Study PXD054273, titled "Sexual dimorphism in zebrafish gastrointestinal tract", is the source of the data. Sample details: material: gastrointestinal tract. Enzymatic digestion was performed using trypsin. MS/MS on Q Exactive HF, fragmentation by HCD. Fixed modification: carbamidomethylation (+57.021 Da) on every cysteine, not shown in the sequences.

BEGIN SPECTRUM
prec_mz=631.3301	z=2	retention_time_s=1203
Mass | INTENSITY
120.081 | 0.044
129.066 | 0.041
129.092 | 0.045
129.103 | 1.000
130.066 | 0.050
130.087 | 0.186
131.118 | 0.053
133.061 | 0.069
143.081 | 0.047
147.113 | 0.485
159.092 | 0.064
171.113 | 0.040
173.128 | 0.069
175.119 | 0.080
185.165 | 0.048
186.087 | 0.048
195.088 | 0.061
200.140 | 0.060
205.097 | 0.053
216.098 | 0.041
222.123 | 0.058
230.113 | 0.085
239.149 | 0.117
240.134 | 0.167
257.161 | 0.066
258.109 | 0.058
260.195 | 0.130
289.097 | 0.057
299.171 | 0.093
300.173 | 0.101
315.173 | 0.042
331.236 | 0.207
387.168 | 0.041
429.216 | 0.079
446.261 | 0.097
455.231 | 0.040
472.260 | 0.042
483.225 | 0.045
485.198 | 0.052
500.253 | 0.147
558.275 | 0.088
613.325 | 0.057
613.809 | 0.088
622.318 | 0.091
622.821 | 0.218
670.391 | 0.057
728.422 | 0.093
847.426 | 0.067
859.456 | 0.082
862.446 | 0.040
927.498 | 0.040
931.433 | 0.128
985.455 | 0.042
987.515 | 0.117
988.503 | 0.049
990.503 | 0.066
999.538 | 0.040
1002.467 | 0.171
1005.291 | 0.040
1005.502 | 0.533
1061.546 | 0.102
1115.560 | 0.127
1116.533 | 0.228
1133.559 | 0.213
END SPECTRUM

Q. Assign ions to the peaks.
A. 147.113 is y1 +K, 260.195 is y2 +L, 331.236 is y3 +A, 446.261 is y4 +D, 847.426 is y7 +NTW, 1005.502 is y9 +GT, 1133.559 is y10 +Q, 257.161 is b2 +KQ, 931.433 is b8, 1002.467 is b9 +A, 1115.560 is b10 +L, 558.275 is b10^2, 129.103 is y1-H2O, 130.087 is y1-NH3, 1116.533 is y10-NH3, 239.149 is b2-H2O, 240.134 is b2-NH3, 985.455 is b9-NH3, 622.318 is p-H2O^2, 622.821 is p-NH3^2, 186.087 is int. QG, 216.098 is int. TN, 159.092 is immonium W

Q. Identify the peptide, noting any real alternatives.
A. KQGTNTWDALK
Estimated confidence: high, 99%

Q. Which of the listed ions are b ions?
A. b2, b8, b9 and b10.

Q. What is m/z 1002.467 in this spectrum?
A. m/z 1002.467 is b9: the first 9 residues (KQGTNTWDA), charge 1+.

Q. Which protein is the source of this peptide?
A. Collagen alpha-6(VI) chain isoform X1 (LOC100535278, A0AC58H351), residues 1466 to 1476.

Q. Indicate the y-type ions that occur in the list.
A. y1, y2, y3, y4, y7, y9 and y10.